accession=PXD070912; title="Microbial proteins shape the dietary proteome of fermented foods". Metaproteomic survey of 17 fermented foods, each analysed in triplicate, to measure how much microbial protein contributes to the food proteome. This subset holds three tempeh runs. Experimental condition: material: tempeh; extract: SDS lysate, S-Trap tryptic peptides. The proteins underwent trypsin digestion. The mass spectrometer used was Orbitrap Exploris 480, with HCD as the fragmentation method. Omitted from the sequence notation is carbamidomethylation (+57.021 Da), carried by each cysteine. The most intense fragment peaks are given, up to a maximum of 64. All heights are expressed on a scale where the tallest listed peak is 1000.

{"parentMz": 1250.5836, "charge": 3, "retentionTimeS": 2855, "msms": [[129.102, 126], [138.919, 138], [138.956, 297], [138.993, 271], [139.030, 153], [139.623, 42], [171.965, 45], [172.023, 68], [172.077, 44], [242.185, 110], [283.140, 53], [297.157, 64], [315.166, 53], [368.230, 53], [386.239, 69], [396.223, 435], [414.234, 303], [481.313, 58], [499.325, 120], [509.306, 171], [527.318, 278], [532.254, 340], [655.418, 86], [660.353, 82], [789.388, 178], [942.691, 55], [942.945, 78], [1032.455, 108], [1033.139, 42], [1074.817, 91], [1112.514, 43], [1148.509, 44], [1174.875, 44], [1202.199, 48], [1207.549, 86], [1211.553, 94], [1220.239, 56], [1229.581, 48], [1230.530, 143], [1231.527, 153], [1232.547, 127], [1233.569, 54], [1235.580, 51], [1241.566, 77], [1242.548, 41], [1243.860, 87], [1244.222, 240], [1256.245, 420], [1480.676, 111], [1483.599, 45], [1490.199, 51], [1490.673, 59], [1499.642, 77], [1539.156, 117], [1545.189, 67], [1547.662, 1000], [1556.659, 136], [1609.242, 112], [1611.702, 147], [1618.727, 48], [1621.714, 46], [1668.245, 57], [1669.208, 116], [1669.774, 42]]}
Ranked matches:
1. GGLSVIKPPTDEQQ(-nh3)QRPQEEEEEEEDEKPQCK - 0.10
2. GGLSVIKPPTDEQQQRPQ(-nh3)EEEEEEEDEKPQCK - 0.10
3. GGLSVIKPPTDEQ(-nh3)QQRPQEEEEEEEDEKPQCK - 0.10
4. GGLSVIKPPTDEQQQ(-nh3)RPQEEEEEEEDEKPQCK - 0.10
Precursor neutral mass: 3748.729 Da
Peak identities for the first candidate: 129.102 y1-H2O, 297.157 b4-H2O, 315.166 b4, 386.239 a5, 396.223 b5-H2O, 414.234 b5, 499.325 a6, 509.306 b6-H2O, 527.318 b6, 532.254 y4, 655.418 b7, 660.353 y5, 789.388 y6, 1499.642 y24^2, 1539.156 y25-H2O^2